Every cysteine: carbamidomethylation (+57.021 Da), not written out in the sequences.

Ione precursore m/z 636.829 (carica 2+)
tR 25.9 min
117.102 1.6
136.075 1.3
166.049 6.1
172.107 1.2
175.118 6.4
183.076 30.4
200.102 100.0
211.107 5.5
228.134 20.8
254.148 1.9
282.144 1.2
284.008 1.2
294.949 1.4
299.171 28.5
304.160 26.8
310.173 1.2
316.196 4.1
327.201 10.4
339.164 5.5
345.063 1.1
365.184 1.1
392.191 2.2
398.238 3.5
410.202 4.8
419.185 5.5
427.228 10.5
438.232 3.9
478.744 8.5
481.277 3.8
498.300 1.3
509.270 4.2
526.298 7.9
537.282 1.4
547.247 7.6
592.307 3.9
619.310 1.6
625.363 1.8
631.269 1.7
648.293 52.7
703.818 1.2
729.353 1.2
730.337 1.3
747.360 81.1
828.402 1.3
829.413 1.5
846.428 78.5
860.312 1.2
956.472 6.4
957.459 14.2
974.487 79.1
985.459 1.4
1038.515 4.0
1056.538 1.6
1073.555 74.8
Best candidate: AQVQVVTQDER
Conf.: 99%
Molecular formula: C52H89N17O20 | Bond coverage: 9 of 10 | From protein: OX-2 membrane glycoprotein (CD200, P41217) | Position in protein: 30-40 | Order not fixed by the main ion series: A1-Q2
Labelled peaks:
mz,ion
175.118,y1
304.160,y2
419.185,y3
547.247,y4
648.293,y5
747.360,y6
846.428,y7
974.487,y8
1073.555,y9
537.282,y9²⁺
200.102,b2
299.171,b3
427.228,b4
526.298,b5
625.363,b6
631.269,y5-NH3
729.353,y6-H2O
730.337,y6-NH3
956.472,y8-H2O
957.459,y8-NH3
478.744,y8-H2O²⁺
1056.538,y9-NH3
592.307,y10-H2O²⁺
183.076,b2-NH3
282.144,b3-NH3
410.202,b4-NH3
509.270,b5-NH3
172.107,a2
498.300,a5
228.134,QV internal
327.201,VQV internal

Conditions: Sample species: Homo sapiens. The spectra were recorded with HCD fragmentation.